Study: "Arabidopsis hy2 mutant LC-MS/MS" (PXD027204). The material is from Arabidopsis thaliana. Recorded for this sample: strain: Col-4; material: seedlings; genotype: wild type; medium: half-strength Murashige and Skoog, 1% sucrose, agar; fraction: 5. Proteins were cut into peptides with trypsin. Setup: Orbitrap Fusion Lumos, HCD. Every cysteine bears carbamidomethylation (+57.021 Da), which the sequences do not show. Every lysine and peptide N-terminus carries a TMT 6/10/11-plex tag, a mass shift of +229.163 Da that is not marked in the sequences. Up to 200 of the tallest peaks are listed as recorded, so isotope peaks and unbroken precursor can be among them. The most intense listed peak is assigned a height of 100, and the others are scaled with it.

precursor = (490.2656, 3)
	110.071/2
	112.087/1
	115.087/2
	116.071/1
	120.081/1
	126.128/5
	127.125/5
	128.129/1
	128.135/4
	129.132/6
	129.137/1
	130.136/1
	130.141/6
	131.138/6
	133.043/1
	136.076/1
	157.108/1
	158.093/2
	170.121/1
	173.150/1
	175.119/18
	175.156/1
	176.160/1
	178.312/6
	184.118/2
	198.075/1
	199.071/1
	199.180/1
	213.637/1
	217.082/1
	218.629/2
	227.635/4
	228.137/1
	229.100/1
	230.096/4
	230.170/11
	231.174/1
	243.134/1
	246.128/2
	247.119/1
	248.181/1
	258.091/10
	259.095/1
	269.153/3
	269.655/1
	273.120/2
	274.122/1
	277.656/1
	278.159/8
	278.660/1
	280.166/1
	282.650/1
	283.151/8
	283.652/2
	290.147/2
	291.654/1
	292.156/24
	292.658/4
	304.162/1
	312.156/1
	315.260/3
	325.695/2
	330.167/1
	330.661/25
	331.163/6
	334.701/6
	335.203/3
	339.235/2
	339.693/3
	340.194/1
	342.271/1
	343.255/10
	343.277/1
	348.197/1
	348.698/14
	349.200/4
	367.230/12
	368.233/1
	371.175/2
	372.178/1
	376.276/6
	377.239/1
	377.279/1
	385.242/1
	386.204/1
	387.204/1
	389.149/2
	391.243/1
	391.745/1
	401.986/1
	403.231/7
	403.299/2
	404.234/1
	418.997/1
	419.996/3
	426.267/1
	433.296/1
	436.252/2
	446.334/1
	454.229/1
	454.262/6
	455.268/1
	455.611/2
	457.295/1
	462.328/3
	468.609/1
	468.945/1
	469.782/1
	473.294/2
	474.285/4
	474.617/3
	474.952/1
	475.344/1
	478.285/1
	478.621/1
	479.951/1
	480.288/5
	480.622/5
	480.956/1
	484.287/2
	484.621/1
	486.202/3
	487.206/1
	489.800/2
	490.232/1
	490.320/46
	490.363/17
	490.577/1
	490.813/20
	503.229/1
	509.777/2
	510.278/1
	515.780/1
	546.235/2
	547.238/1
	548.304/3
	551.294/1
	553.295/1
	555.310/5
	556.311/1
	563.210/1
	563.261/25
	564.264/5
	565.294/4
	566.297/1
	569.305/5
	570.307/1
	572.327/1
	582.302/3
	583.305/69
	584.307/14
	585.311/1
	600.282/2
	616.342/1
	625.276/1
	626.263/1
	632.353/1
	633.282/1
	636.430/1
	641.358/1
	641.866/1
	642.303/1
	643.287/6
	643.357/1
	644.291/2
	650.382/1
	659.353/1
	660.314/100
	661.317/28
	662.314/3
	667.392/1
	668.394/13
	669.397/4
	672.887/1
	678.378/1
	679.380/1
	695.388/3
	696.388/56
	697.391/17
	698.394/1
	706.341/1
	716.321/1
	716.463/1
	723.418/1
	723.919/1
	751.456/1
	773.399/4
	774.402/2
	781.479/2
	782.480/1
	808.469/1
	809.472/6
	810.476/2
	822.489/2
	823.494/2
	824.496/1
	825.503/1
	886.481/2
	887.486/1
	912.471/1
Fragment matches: y(1) +R = 175.119, y(2) +D = 290.147, y(3) +L = 403.231, y(4) +C = 563.261, y(5) +P = 660.314, y(5)^2 = 330.661, y(6) +I = 773.399, y(7) +I = 886.481, b(1) +H = 367.230, b(1)^2 = 184.118, b(2) +S = 454.262, b(2)^2 = 227.635, b(3) +E = 583.305, b(3)^2 = 292.156, b(4) +I = 696.388, b(4)^2 = 348.698, b(5) +I = 809.472, y(1)-18 = 157.108, y(1)-17 = 158.093, y(2)-17 = 273.120, y(3)-17 = 386.204, y(4)-17 = 546.235, y(5)-18 = 642.303, y(5)-17 = 643.287, b(2)-18 = 436.252, b(2)-18^2 = 218.629, b(3)-18 = 565.294, b(3)-18^2 = 283.151, b(4)-18 = 678.378, b(4)-18^2 = 339.693, a(1) = 339.235, a(2) = 426.267, a(3) = 555.310, a(4) = 668.394, a(5) = 781.479, int SE-18 = 199.071, int SE = 217.082, int PC-28 = 230.096, int EI = 243.134, int CL-28 = 246.128, int PC = 258.091, int CL = 274.122, int SEI-18 = 312.156, int SEI = 330.167, int IPC = 371.175, int CLD = 389.149, int PCLD = 486.202, imm(H) = 110.071, imm(R-17) = 112.087, imm(C(cam)) = 133.043, cleaved tag = 230.170, reporter ion = 126.128, reporter ion = 127.125, reporter ion = 128.129, reporter ion = 128.135, reporter ion = 129.132, reporter ion = 129.137, reporter ion = 130.136, reporter ion = 130.141, reporter ion = 131.138, b(2)^2+i = 228.137, cleaved tag+i = 231.174, int PC+i = 259.095, b(3)-18^2+i = 283.652, b(3)^2+i = 292.658, y(5)^2+i = 331.163, b(4)-18^2+i = 340.194, b(4)^2+i = 349.200, b(1)+i = 368.233, int IPC+i = 372.178, y(3)+i = 404.234, b(2)+i = 455.268, int PCLD+i = 487.206, y(4)-17+i = 547.238, a(3)+i = 556.311, y(4)+i = 564.264, b(3)-18+i = 566.297, b(3)+i = 584.307, b(3)+2i = 585.311, y(5)-17+i = 644.291, y(5)+i = 661.317, a(4)+i = 669.397, b(4)-18+i = 679.380, b(4)+i = 697.391, b(4)+2i = 698.394, y(6)+i = 774.402, a(5)+i = 782.480, b(5)+i = 810.476, y(7)+i = 887.486
Sequence: HSEIIPCLDR
P(correct): 60%
Not ruled out: HSELIPCLDR, probability 40%
Mass alone cannot separate the I and L versions.